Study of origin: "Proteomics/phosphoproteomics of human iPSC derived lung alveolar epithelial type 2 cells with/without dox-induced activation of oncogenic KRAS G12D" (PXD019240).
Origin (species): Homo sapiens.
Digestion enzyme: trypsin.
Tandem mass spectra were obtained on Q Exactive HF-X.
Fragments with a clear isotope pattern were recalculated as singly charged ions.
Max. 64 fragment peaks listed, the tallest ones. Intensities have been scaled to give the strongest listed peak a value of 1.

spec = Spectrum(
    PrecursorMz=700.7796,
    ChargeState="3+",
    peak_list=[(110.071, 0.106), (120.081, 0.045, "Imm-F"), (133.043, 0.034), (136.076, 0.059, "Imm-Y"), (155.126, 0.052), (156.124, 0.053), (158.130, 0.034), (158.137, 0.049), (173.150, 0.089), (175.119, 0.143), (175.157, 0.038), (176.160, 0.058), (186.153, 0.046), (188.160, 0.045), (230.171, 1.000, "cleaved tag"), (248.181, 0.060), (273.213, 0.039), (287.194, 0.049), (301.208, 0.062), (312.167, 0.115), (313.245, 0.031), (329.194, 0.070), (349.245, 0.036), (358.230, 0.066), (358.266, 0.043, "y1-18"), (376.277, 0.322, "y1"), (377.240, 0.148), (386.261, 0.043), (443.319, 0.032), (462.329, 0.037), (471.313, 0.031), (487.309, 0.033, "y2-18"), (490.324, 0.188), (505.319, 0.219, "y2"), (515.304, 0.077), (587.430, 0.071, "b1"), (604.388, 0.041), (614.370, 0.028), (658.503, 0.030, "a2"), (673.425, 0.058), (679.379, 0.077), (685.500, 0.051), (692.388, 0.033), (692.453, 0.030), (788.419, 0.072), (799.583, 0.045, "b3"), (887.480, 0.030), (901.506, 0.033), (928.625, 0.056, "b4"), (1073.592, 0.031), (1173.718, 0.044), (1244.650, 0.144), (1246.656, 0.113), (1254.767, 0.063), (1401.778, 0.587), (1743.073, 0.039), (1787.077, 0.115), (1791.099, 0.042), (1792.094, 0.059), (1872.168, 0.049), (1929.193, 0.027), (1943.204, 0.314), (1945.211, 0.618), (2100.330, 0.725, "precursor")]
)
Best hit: [+229.1629]-K[+229.1629]VIEYFK[+229.1629]EK[+229.1629], strong
Formula: C89[13C]16H170N16[15N]4O23; Calculated monoisotopic mass: 2099.3166 Da; Share of listed intensity explained: 37%; Bond coverage: 5 of 8; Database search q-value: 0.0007; Protein match: Mini-chromosome maintenance complex-binding protein (MCMBP, Q9BTE3); Protein positions: 31-39; Protein's organism: Homo sapiens; Precursor neutral mass: 2099.317 Da